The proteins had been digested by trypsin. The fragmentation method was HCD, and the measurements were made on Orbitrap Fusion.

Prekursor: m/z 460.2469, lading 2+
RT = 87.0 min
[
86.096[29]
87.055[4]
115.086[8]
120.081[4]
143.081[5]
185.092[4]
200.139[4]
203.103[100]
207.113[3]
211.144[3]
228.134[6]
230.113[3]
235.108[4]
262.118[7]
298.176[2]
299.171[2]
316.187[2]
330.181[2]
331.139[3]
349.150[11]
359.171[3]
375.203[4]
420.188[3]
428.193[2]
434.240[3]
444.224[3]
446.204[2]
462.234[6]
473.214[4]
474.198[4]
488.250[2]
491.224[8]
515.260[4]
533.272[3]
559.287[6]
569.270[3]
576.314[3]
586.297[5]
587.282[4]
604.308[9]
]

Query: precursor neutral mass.
Taking the proton mass 1.00728 off the m/z and then multiplying by 2 gives 918.479 Da.

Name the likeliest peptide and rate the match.
AASFNIIPS 0.99

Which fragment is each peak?
m/z 86.096: imm L/I
m/z 87.055: imm N
m/z 115.086: a_2
m/z 120.081: imm F
m/z 143.081: b_2
m/z 185.092: y_2-H2O
m/z 200.139: NI-CO internal
m/z 203.103: y_2
m/z 207.113: SF-CO internal
m/z 211.144: IP internal
m/z 228.134: NI internal
m/z 230.113: b_3
m/z 235.108: SF internal
m/z 262.118: FN internal
m/z 298.176: y_3-H2O
m/z 316.187: y_3
m/z 331.139: SFN-H2O internal
m/z 349.150: SFN internal
m/z 359.171: b_4-H2O
m/z 375.203: FNI internal
m/z 420.188: ASFN internal
m/z 462.234: SFNI internal
m/z 473.214: b_5-H2O
m/z 474.198: b_5-NH3
m/z 491.224: b_5
m/z 576.314: a_6
m/z 586.297: b_6-H2O
m/z 587.282: b_6-NH3
m/z 604.308: b_6

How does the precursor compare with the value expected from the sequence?
Referenced to the computed m/z of 460.2478, the error is -2.0 ppm.

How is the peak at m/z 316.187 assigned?
m/z 316.187 is y_3: the last 3 residues (IPS), charge 1+.

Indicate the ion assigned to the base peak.
The m/z 203.103 peak is y_2, meaning the last 2 residues (PS), charge 1+.

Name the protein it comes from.
Glyceraldehyde-3-phosphate dehydrogenase GAPC2, cytosolic (GAPC2, Q9FX54), residues 205 to 213; it is shared, with other genes numbering 6.